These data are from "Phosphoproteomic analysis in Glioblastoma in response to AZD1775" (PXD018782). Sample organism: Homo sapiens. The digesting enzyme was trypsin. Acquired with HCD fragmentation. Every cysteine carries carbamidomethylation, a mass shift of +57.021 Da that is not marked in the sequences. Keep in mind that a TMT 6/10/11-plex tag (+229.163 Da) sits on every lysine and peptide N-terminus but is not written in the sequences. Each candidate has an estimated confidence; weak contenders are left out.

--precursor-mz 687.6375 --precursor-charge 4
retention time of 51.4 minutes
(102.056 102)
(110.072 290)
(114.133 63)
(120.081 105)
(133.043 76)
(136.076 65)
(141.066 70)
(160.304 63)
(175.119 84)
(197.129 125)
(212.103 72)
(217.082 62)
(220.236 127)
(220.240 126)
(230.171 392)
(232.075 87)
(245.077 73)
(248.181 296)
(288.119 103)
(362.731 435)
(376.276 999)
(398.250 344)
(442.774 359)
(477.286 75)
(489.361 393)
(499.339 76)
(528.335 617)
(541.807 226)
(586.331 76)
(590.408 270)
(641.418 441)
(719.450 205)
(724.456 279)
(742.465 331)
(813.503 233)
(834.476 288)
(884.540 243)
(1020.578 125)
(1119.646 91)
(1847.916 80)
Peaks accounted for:
- y1, 376.276
- b3, 528.335
- b4, 641.418
- y2, 489.361
- tag ion, 230.171
- b5, 742.465
- y5, 834.476
- b5-18, 724.456
- y3, 590.408
- b7, 884.540
- b6, 813.503
- y4, 719.450
- y7, 1020.578
- ASE internal, 288.119
- immonium E, 102.056
- y8, 1119.646
- AC internal, 232.075
- immonium C(cam), 133.043
- DE internal, 245.077
- SE internal, 217.082
Candidates, best first:
* INALTAASEAACLIVSVDETIK [0.99]
Formula: C114[13C]8H209N27[15N]2O39S
Theoretical neutral mass: 2746.5192 Da
Error: +0.6 ppm
Matched intensity: 63%
Bonds covered: 12 of 21
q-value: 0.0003
Source protein: T-complex protein 1 subunit eta (CCT7, Q99832)
Protein positions: 500-521
Precursor neutral mass: 2746.521 Da